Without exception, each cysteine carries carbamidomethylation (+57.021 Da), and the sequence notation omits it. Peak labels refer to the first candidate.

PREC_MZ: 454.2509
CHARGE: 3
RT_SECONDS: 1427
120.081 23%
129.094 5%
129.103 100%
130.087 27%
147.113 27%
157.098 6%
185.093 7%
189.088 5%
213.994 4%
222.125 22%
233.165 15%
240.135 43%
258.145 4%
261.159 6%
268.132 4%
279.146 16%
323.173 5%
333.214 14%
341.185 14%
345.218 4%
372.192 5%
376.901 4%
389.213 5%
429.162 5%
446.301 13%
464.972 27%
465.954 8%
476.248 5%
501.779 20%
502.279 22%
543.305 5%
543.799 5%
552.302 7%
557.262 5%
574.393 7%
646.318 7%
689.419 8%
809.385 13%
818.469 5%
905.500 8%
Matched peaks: 147.113 y1; 333.214 y3; 446.301 y4; 574.393 y5; 689.419 y6; 345.218 y6^2; 818.469 y7; 905.500 y8; 501.779 y9^2; 552.302 y10^2; 258.145 b2; 129.103 y1-H2O; 130.087 y1-NH3; 543.305 y10-H2O^2; 240.135 b2-H2O; 341.185 b3-H2O; 429.162 internal PSED; 557.262 internal PSEDK; 502.279 y9^2+i
Sequences that fit:
1. EKTPSEDKLSVK	99%
Chemical formula: C58H101N15O22 | Calculated mass: 1359.7246 Da | Mass error: +4.6 ppm | Protein's organism: Homo sapiens | Observed mass: 1359.731 Da

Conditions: The analysed material came from Homo sapiens. The sample was digested using trypsin. The experiment used HCD for fragmentation.